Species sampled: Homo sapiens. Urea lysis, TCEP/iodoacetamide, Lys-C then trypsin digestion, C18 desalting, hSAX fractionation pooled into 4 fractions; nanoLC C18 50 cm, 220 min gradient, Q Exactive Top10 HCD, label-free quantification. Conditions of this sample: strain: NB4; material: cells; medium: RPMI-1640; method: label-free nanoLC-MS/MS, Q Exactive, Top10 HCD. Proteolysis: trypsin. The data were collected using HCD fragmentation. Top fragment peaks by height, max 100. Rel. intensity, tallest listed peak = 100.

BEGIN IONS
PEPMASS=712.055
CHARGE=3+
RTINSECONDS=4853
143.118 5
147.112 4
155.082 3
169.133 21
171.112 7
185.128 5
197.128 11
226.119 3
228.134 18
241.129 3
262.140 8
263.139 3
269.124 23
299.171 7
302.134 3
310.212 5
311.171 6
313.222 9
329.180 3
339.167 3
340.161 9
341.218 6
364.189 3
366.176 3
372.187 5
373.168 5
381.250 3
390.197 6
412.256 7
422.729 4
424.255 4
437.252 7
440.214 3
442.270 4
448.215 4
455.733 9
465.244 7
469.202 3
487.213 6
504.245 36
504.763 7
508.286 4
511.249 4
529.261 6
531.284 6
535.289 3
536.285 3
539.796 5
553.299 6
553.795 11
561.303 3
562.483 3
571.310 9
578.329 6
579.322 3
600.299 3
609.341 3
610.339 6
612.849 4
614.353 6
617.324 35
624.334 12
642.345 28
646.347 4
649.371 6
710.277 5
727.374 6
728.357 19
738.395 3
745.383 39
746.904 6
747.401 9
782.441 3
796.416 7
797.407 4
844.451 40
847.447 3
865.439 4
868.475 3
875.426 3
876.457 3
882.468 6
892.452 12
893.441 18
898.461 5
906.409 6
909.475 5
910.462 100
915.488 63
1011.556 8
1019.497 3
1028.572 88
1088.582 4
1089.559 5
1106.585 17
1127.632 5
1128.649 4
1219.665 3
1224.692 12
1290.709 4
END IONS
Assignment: LGGLTQ[+0.9840]APGNPVLAVQINQDK
Est. probability: 0.99
PTMs: deamidation on Q6 | Formula: C93H156N26O31 | Monoisotopic mass: 2133.1430 Da | Share of listed intensity explained: 83% | Source protein: Splicing factor U2AF 65 kDa subunit (U2AF2, P26368) | Protein positions: 175-195 | Organism: Homo sapiens | Precursor neutral mass: 2133.143 Da | Order not shown by the fragments: L1-G2, T5-Q6, P8-G9
Marked peaks: 143.118 a2, 147.112 y1, 155.082 internal PG, 169.133 internal PV-CO, 171.112 b2, 185.128 internal LA, 197.128 internal PV, 226.119 internal APG, 228.134 b3, 262.140 y2, 269.124 internal PGN, 299.171 internal AVQ, 302.134 internal TQ[+0.9840]A, 310.212 internal PVL, 311.171 internal NPV, 313.222 a4, 329.180 internal GGLT, 340.161 internal APGN, 341.218 b4, 364.189 y6-H2O^2+, 366.176 internal PGNP, 372.187 y3-H2O, 373.168 y3-NH3, 381.250 internal PVLA, 390.197 y3, 412.256 internal LAVQ, 422.729 y7^2+, 424.255 b5-H2O, 465.244 internal PGNPV, 487.213 y4-NH3, 504.245 y4, 553.299 b6-H2O, 571.310 b6, 578.329 internal PGNPVL, 600.299 y5-NH3, 612.849 y11^2+, 614.353 a7, 617.324 y5, 624.334 b7-H2O, 642.345 b7, 727.374 y6-H2O, 728.357 y6-NH3, 738.395 y14-NH3^2+, 745.383 y6, 746.904 y14^2+, 747.401 y14^2+ isotope, 796.416 b9, 844.451 y7, 882.468 a10, 892.452 b10-H2O, 893.441 b10-NH3, 898.461 y8-NH3, 910.462 b10, 915.488 y8, 1028.572 y9, 1088.582 b12-H2O, 1089.559 b12-NH3, 1106.585 b12, 1127.632 y10, 1219.665 b13, 1224.692 y11, 1290.709 b14